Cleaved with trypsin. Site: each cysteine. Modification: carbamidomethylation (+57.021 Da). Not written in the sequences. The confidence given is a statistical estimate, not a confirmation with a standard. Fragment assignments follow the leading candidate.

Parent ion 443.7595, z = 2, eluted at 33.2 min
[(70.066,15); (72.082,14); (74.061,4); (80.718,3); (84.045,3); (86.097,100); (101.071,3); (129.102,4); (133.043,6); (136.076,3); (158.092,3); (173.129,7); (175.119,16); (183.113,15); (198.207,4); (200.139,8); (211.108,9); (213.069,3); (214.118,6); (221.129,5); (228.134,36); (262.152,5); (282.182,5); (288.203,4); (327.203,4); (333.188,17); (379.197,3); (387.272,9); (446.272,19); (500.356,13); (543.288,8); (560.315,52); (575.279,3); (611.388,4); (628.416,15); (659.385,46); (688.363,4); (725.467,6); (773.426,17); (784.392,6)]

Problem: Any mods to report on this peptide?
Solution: No.

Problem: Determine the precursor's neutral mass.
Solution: 885.504 Da, the result of (m/z minus 1.00728) times 2.

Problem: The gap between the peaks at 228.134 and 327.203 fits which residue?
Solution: The step is 99.069; valine (V) has residue mass 99.068 and matches it.

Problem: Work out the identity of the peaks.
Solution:
  72.082 imm V
  86.097 imm L/I
  158.092 y1-17
  175.119 y1
  200.139 a2
  211.108 b2-17
  214.118 internal NV
  228.134 b2
  262.152 y2
  327.203 b3
  333.188 y3
  446.272 y4
  543.288 y5-17
  560.315 y5
  659.385 y6
  773.426 y7

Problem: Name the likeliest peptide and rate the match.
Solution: LNVNIASR, probability 0.99

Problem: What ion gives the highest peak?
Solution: mz=86.097; ion=imm L/I; description=the immonium ion of leucine or isoleucine

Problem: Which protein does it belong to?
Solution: Putative programmed cell death 6-interacting protein (A0A3Q0KIV9), residues 78 to 85.

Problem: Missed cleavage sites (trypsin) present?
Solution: None.